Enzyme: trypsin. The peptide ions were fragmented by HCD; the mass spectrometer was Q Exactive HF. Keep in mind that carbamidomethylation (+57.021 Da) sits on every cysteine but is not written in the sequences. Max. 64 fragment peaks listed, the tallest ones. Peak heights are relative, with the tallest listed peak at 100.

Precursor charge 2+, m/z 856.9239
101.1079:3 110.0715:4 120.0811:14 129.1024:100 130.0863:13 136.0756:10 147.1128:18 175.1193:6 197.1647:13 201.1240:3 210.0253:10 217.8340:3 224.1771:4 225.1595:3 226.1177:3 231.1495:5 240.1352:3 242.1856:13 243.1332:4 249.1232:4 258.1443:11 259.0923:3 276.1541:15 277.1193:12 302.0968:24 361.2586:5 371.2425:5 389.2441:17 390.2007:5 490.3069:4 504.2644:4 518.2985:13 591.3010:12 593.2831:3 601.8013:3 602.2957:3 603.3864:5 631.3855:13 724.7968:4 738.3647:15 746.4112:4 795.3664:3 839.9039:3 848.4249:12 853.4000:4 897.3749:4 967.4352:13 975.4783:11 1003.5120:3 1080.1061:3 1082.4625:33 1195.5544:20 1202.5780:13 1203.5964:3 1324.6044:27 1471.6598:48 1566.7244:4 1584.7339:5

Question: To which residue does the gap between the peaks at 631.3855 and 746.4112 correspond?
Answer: Delta = 115.0257; match: aspartate (D) (residue mass 115.0269).

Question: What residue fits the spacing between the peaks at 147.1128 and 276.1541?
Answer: The spacing comes out at 129.0413. That corresponds to glutamate (E), residue mass 129.0426.

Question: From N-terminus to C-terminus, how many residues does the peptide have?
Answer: It contains 14 residues.

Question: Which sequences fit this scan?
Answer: {"KIFEIDNDFSDLEK": "99%"}

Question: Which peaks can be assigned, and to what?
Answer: 101.1079 -> a(1) | 120.0811 -> immonium F | 129.1024 -> y(1)-18 | 130.0863 -> y(1)-17 | 147.1128 -> y(1) | 224.1771 -> b(2)-18 | 225.1595 -> b(2)-17 | 242.1856 -> b(2) | 243.1332 -> int. EI | 249.1232 -> int. FE-28 | 258.1443 -> y(2)-18 | 276.1541 -> y(2) | 277.1193 -> int. FE | 361.2586 -> a(3) | 371.2425 -> b(3)-18 | 389.2441 -> y(3) | 390.2007 -> int. IFE | 504.2644 -> y(4) | 518.2985 -> b(4) | 591.3010 -> y(5) | 603.3864 -> a(5) | 631.3855 -> b(5) | 738.3647 -> y(6) | 746.4112 -> b(6) | 848.4249 -> precursor-17^2 | 853.4000 -> y(7) | 967.4352 -> y(8) | 975.4783 -> b(8) | 1082.4625 -> y(9) | 1195.5544 -> y(10) | 1324.6044 -> b(11) | 1471.6598 -> y(12) | 1566.7244 -> b(13) | 1584.7339 -> y(13)

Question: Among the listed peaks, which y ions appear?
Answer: y1, y2, y3, y4, y5, y6, y7, y8, y9, y10, y12 and y13.

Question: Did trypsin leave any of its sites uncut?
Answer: Total missed: 1 (after K1).